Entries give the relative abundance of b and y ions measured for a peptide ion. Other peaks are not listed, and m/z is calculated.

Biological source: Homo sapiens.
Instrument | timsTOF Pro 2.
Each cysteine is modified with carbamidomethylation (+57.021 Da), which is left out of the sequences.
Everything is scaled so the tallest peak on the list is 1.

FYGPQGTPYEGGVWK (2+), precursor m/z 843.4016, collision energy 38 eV
(311.139, 0.61) [b2]
(333.192, 0.33) [y2]
(368.160, 0.34) [b3]
(432.261, 0.32) [y3]
(465.213, 0.40) [b4]
(546.303, 0.74) [y5]
(593.272, 0.28) [b5]
(650.293, 0.32) [b6]
(675.346, 0.90) [y6]
(751.341, 0.66) [b7]
(838.409, 0.23) [y7]
(848.394, 0.08) [b8]
(935.462, 1.00) [y8]
(1036.510, 0.36) [y9]
(1093.531, 0.92) [y10]
(1140.500, 0.07) [b10]
(1221.590, 0.46) [y11]
(1254.543, 0.31) [b12]
(1318.643, 0.08) [y12]
(1353.611, 0.22) [b13]
(1375.664, 0.39) [y13]
(1538.727, 0.17) [y14]

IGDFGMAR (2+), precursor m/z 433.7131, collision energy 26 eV
(246.156, 0.27) [y2]
(286.140, 0.53) [b3]
(433.208, 0.23) [b4]
(434.218, 0.41) [y4]
(581.286, 0.42) [y5]
(696.313, 0.63) [y6]
(753.335, 1.00) [y7]

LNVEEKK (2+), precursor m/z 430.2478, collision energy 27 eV
(228.134, 0.10) [b2]
(275.208, 0.14) [y2]
(327.203, 0.06) [b3]
(404.250, 0.20) [y3]
(456.245, 0.04) [b4]
(533.293, 0.50) [y4]
(585.288, 0.05) [b5]
(632.361, 0.89) [y5]
(713.383, 0.03) [b6]
(746.404, 1.00) [y6]

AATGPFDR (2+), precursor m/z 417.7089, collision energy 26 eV
(290.146, 0.36) [y2]
(437.214, 0.36) [y3]
(534.267, 0.85) [y4]
(591.289, 0.98) [y5]
(692.336, 1.00) [y6]
(763.373, 0.39) [y7]

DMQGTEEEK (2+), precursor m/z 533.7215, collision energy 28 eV
(247.075, 0.17) [b2]
(276.155, 0.40) [y2]
(375.133, 0.12) [b3]
(405.198, 0.16) [y3]
(432.155, 0.23) [b4]
(533.202, 0.19) [b5]
(534.241, 0.34) [y4]
(635.288, 0.03) [y5]
(692.310, 1.00) [y6]
(820.368, 0.26) [y7]

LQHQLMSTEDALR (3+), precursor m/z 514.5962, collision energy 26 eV
(242.150, 0.18) [b2]
(288.203, 0.25) [y2]
(310.679, 0.46) [b5++]
(359.240, 0.31) [y3]
(376.200, 0.37) [b6++]
(379.209, 0.45) [b3]
(396.198, 0.27) [y7++]
(419.716, 0.31) [b7++]
(461.719, 0.25) [y8++]
(474.267, 0.60) [y4]
(507.267, 0.70) [b4]
(534.761, 0.11) [b9++]
(582.290, 0.20) [y10++]
(603.310, 0.27) [y5]
(620.352, 0.65) [b5]
(650.819, 0.25) [y11++]
(704.357, 0.30) [y6]
(714.849, 0.23) [y12++]
(751.392, 0.20) [b6]
(791.389, 1.00) [y7]
(838.424, 0.18) [b7]
(922.430, 0.17) [y8]
(939.472, 0.15) [b8]
(1035.514, 0.08) [y9]

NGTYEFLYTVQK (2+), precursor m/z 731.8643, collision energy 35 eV
(273.119, 0.28) [b3]
(275.171, 0.49) [y2]
(374.240, 0.46) [y3]
(436.183, 0.33) [b4]
(475.287, 0.49) [y4]
(565.225, 0.46) [b5]
(638.351, 0.57) [y5]
(712.294, 0.16) [b6]
(751.435, 0.63) [y6]
(825.378, 0.28) [b7]
(898.503, 1.00) [y7]
(988.441, 0.27) [b8]
(1027.546, 0.38) [y8]
(1089.489, 0.05) [b9]
(1190.609, 0.29) [y9]
(1291.657, 0.26) [y10]
(1348.678, 0.11) [y11]

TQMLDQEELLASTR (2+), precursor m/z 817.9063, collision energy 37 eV
(230.114, 0.19) [b2]
(276.167, 0.19) [y2]
(361.154, 0.48) [b3]
(363.199, 0.52) [y3]
(434.236, 1.00) [y4]
(474.238, 0.60) [b4]
(547.320, 0.66) [y5]
(589.265, 0.39) [b5]
(660.404, 0.30) [y6]
(717.324, 0.19) [b6]
(789.446, 0.69) [y7]
(846.366, 0.31) [b7]
(918.489, 0.41) [y8]
(975.409, 0.18) [b8]
(1046.548, 0.27) [y9]
(1088.493, 0.08) [b9]
(1161.575, 0.53) [y10]
(1201.577, 0.12) [b10]
(1272.614, 0.06) [b11]
(1274.659, 0.38) [y11]
(1405.699, 0.16) [y12]

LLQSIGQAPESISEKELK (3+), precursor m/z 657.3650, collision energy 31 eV
(227.175, 0.44) [b2]
(355.234, 0.39) [b3]
(442.266, 0.25) [b4]
(517.334, 0.23) [y4]
(555.350, 0.16) [b5]
(580.314, 0.70) [y10++]
(612.372, 0.21) [b6]
(615.832, 0.52) [y11++]
(646.377, 0.13) [y5]
(679.862, 0.19) [y12++]
(708.372, 0.81) [y13++]
(733.409, 0.20) [y6]
(740.430, 0.24) [b7]
(764.914, 0.50) [y14++]
(808.430, 0.76) [y15++]
(811.467, 0.11) [b8]
(846.493, 0.33) [y7]
(855.949, 0.22) [b16++]
(872.460, 1.00) [y16++]
(929.002, 0.52) [y17++]
(933.525, 0.20) [y8]
(1037.563, 0.19) [b10]
(1062.568, 0.12) [y9]
(1159.620, 0.26) [y10]
(1230.658, 0.11) [y11]
(1358.716, 0.20) [y12]
(1528.822, 0.13) [y14]

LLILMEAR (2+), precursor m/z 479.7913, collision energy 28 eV
(227.175, 0.37) [b2]
(246.156, 0.39) [y2]
(340.259, 0.37) [b3]
(506.239, 0.27) [y4]
(619.323, 1.00) [y5]
(732.407, 0.82) [y6]
(845.491, 0.41) [y7]

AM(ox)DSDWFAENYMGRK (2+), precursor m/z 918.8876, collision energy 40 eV
(334.107, 0.34) [b3]
(421.139, 0.70) [b4]
(491.276, 0.38) [y4]
(654.339, 0.14) [y5]
(768.382, 0.54) [y6]
(897.425, 0.70) [y7]
(940.351, 1.00) [b8]
(968.462, 0.62) [y8]
(1115.530, 0.53) [y9]
(1301.609, 0.69) [y10]
(1346.499, 0.36) [b11]
(1416.636, 0.45) [y11]

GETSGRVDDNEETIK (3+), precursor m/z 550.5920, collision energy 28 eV
(260.197, 0.27) [y2]
(361.245, 0.15) [y3]
(375.151, 0.03) [b4]
(490.287, 0.22) [y4]
(588.274, 0.04) [b6]
(619.330, 0.19) [y5]
(638.312, 0.68) [y11++]
(645.266, 0.08) [b12++]
(681.828, 0.93) [y12++]
(732.352, 1.00) [y13++]
(733.373, 0.19) [y6]
(848.400, 0.14) [y7]
(917.396, 0.06) [b9]
(1062.495, 0.10) [y9]

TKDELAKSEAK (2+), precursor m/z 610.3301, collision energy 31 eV
(230.150, 0.89) [b2]
(345.177, 0.79) [b3]
(434.225, 0.57) [y4]
(474.219, 0.65) [b4]
(562.320, 0.59) [y5]
(587.304, 0.58) [b5]
(633.357, 0.11) [y6]
(658.341, 0.62) [b6]
(746.441, 0.58) [y7]
(786.436, 0.40) [b7]
(875.483, 0.09) [y8]
(990.510, 1.00) [y9]
(1002.510, 0.20) [b9]
(1073.547, 0.31) [b10]